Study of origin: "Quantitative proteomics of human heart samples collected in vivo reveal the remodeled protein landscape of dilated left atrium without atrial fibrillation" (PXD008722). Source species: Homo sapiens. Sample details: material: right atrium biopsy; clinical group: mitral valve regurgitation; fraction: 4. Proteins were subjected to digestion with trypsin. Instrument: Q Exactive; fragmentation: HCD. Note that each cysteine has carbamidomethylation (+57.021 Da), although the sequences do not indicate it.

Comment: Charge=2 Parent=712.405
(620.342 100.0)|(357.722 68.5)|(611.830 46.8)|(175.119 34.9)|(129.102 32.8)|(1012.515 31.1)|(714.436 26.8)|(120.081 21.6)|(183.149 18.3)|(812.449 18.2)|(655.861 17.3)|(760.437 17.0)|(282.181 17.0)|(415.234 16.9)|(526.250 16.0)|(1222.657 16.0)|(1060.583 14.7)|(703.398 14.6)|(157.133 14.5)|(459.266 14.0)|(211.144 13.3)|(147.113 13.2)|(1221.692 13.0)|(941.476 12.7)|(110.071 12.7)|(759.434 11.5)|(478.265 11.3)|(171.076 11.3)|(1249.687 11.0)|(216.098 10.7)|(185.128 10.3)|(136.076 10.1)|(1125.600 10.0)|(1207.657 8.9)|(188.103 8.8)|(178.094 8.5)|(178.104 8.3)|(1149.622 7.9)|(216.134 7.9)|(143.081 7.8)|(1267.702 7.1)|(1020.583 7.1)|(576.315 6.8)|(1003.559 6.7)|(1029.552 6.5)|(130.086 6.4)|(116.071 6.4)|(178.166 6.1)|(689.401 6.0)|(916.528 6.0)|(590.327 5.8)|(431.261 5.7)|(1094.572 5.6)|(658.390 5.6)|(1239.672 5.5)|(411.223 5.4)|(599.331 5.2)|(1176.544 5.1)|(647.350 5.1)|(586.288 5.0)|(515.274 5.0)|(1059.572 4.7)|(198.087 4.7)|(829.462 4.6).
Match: LAPLAEDVRGNLR
How sure: very strong
Calculated monoisotopic mass: 1422.7943 Da; Bond coverage: 8 of 12; From protein: Apolipoprotein A-IV (APOA4, P06727); Precursor neutral mass: 1422.795 Da; Order not fixed by the main ion series: A5-E6, V8-R9, G10-L12
Fragment assignments:
m/z 157.133: a2
m/z 175.119: y1
m/z 183.149: internal-PL-CO
m/z 185.128: b2
m/z 211.144: internal-PL
m/z 282.181: b3
m/z 357.722: y6++
m/z 411.223: internal-PLAE
m/z 415.234: y7++
m/z 459.266: y4
m/z 515.274: y9++
m/z 526.250: internal-PLAED
m/z 611.830: y11-NH3++
m/z 620.342: y11++
m/z 647.350: y12-NH3++
m/z 655.861: y12++
m/z 703.398: parent-H2O++
m/z 714.436: y6
m/z 829.462: y7
m/z 941.476: y8-NH3
m/z 1012.515: y9-NH3
m/z 1125.600: y10-NH3
m/z 1221.692: a12
m/z 1222.657: y11-NH3
m/z 1239.672: y11
m/z 1249.687: b12